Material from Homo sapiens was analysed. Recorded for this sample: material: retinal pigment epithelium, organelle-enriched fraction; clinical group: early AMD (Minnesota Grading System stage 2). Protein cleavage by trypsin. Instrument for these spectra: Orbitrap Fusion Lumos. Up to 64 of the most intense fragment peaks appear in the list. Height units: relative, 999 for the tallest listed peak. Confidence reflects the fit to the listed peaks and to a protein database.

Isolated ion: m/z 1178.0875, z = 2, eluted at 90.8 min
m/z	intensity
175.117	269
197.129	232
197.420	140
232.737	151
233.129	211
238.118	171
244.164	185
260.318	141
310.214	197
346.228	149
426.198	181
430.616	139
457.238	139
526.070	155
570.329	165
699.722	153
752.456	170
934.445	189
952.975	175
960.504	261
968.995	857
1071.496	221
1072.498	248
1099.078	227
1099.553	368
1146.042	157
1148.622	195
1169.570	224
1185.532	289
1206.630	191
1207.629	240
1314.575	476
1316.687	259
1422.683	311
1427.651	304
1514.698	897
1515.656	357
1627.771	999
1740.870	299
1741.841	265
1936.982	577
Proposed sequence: ASPYPVILSLENHC[Carbamidomethyl]TLEQQR
Estimated probability: 99%
Not ruled out: -
Modified residues: carbamidomethylation on C14
Theoretical neutral mass: 2354.1689 Da
Precursor error: -3.6 ppm
Explained intensity: 62%
Cleavages seen: 11 of 19
Protein: 1-phosphatidylinositol 4,5-bisphosphate phosphodiesterase delta-1 (PLCD1, P51178)
Species: Homo sapiens
Observed mass: 2354.160 Da
Residues whose order the peaks leave open: A1-S2, P3-Y4, P5-V6, C14-Q19
What each peak is:
mz,ion
175.117,y1
197.129,int. PV
238.118,b3-H2O
310.214,int. PVI
570.329,int. PYPVI
934.445,y7
960.504,y16-NH3 2+
968.995,y16 2+
1071.496,y8
1072.498,y8 iso1
1099.078,y18 2+
1169.570,prec-NH3 2+
1185.532,y9
1314.575,y10
1427.651,y11
1514.698,y12
1627.771,y13
1740.870,y14
1936.982,y16